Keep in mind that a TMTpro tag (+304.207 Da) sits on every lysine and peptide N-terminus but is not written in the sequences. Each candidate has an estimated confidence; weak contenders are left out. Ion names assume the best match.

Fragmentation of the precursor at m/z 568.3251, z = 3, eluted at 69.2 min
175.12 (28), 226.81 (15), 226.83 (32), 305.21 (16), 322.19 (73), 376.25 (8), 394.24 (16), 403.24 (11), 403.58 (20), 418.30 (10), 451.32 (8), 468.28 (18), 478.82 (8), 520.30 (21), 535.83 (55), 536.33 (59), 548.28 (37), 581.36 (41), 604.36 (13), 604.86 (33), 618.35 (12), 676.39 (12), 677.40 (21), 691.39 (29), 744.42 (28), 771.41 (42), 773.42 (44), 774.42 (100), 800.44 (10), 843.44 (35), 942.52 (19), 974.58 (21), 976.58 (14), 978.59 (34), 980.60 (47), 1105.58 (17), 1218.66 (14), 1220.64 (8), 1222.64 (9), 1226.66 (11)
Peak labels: 175.12 (y(1)), 322.19 (y(2)), 548.28 (y(4)), 618.35 (y(10) 2+), 468.28 (b(1)), 581.36 (b(2)), 744.42 (b(3)), 691.39 (b(9) 2+), 843.44 (y(7)-NH3), 942.52 (y(8)-NH3), 1105.58 (y(9)-NH3), 1218.66 (y(10)-NH3), 305.21 (cleaved tag)
First choice: YLYVGVRPEFR (99%)
Modified residues: only the fixed ones | Calculated monoisotopic mass: 1701.9527 Da | Error: +0.4 ppm | Explained intensity: 35%

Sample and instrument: The sample was digested using trypsin. Mass spectrometer used: Orbitrap Fusion Lumos.